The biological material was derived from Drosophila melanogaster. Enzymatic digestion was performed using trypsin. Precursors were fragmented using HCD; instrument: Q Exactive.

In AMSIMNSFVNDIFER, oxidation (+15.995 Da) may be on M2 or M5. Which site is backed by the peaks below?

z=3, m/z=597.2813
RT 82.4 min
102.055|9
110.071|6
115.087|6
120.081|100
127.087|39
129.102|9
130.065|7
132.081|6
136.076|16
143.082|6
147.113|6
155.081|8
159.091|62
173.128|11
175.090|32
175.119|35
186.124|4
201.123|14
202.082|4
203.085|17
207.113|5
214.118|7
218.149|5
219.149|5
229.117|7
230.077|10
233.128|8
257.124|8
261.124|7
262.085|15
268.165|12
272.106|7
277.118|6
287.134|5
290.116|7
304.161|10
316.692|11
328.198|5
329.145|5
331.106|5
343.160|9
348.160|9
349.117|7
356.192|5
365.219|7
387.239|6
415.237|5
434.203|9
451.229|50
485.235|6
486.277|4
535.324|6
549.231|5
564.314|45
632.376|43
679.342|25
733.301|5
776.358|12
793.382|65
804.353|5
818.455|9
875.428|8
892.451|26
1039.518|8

The modified residue is M5: AMSIM(+15.99)NSFVNDIFER. It is M5, and not M2, that fits b2 at 203.085 and b3 at 290.116.

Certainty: confident, 99%
Peak annotations:
102.06  imm(E)
120.08  imm(F)
173.13  int. SI-CO
175.09  a2
175.12  y1
186.12  int. VN-CO
201.12  int. SI
202.08  int. NS
203.09  b2
214.12  int. VN
229.12  int. DI
230.08  int. ND
261.12  int. IM(+15.99)
262.09  int. M(+15.99)N
272.11  b3-H2O
277.12  int. FE
287.13  y2-NH3
290.12  b3
304.16  y2
329.15  int. VND
331.11  int. M(+15.99)NS-H2O
343.16  int. NDI
348.16  int. SIM(+15.99)
349.12  int. M(+15.99)NS
434.20  y3-NH3
451.23  y3
564.31  y4
679.34  y5
733.30  b7-H2O
776.36  y6-NH3
793.38  y6
875.43  y7-NH3
892.45  y7
1039.52  y8